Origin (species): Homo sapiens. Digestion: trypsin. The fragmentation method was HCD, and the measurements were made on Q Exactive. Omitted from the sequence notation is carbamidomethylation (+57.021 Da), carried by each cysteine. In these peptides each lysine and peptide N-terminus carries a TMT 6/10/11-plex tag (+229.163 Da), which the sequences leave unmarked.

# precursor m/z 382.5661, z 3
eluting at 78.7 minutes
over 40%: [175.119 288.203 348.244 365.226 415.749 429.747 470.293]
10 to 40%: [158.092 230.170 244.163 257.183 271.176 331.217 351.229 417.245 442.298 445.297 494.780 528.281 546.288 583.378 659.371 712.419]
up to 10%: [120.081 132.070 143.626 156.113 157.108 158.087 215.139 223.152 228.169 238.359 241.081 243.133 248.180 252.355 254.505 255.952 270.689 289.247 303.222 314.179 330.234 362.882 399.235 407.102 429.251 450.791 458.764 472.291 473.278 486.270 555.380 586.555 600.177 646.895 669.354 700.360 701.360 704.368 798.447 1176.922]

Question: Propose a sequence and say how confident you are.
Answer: TRLEEIR
Est. probability: 90%
Lower-ranked matches: TRIEELR (5%)

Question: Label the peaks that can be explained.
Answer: y(1)-H2O (157.108), y(1)-NH3 (158.092), y(1) (175.119), int. LE-CO (215.139), intact tag (230.170), int. LE (243.133), b(2)^2 (244.163), y(2)-NH3 (271.176), y(2) (288.203), a(1) (303.222), b(1) (331.217), b(4)^2 (365.226), y(3)-H2O (399.235), y(3) (417.245), b(5)^2 (429.747), b(2)-NH3 (470.293), y(4)-H2O (528.281), y(4) (546.288), b(3)-NH3 (583.378), y(5) (659.371), b(4)-NH3 (712.419), y(6)-NH3 (798.447)

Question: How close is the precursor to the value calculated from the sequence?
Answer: The expected m/z is 382.5662, making the error -0.2 ppm.

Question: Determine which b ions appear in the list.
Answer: b1, b2, b4 and b5.

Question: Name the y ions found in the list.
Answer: y1, y2, y3, y4 and y5.

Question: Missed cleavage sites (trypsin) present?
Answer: 1 left uncut: after R2.